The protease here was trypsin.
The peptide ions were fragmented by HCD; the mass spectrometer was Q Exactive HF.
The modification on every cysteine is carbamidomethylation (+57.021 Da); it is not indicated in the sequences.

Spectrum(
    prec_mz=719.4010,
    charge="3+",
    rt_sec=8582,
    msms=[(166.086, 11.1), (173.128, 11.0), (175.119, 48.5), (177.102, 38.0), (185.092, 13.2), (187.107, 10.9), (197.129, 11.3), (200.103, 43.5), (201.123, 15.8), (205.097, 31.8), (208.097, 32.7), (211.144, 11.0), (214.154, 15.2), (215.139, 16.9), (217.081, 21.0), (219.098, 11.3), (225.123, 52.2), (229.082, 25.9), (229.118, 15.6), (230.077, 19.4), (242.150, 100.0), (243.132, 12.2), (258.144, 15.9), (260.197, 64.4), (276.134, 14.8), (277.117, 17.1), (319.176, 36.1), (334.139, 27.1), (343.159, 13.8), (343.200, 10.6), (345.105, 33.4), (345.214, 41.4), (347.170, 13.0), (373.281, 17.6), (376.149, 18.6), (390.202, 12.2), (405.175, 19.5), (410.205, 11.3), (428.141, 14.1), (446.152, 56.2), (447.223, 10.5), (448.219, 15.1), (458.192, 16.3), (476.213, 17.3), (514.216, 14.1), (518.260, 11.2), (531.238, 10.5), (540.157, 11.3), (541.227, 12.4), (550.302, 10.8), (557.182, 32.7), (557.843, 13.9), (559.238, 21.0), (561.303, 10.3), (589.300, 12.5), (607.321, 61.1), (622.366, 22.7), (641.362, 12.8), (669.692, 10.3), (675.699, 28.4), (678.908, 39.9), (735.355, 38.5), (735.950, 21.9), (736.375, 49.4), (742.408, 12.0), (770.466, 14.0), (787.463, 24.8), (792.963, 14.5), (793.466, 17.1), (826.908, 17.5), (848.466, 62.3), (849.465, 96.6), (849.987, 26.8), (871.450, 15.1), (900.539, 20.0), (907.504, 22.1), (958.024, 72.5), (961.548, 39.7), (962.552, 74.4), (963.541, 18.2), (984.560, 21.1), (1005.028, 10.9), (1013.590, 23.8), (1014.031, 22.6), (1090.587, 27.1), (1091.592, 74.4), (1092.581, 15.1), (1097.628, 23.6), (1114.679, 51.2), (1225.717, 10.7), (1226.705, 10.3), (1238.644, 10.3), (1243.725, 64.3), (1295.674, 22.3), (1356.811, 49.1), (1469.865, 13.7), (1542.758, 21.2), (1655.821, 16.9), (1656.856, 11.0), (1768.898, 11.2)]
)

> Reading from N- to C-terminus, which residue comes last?
Lysine (K).

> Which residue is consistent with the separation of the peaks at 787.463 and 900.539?
Subtraction gives 113.076, which matches the residue mass of leucine or isoleucine (L/I) (113.084).

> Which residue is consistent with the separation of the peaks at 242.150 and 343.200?
The residue mass of threonine (T) is 101.048, which matches the gap of 101.050.

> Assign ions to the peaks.
260.197 = y2 | 373.281 = y3 | 787.463 = y6 | 900.539 = y7 | 1114.679 = y9 | 557.843 = y9^2+ | 1243.725 = y10 | 622.366 = y10^2+ | 1356.811 = y11 | 678.908 = y11^2+ | 792.963 = y13^2+ | 849.987 = y14^2+ | 907.504 = y15^2+ | 958.024 = y16^2+ | 242.150 = b2 | 343.200 = b3 | 1225.717 = y10-H2O | 1226.705 = y10-NH3 | 225.123 = b2-NH3 | 214.154 = a2 | 343.159 = int. NDL | 345.105 = int. DND | 446.152 = int. TDND | 793.466 = y13^2+ iso1

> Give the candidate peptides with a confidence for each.
IQTDNDLLETLIREEILK [0.99]

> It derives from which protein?
TWiK family of potassium channels protein 18 (twk-18, Q18120, Caenorhabditis elegans), residues 391 to 408.

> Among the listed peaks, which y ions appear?
y2, y3, y6, y7, y9, y10, y11, y13, y14, y15 and y16.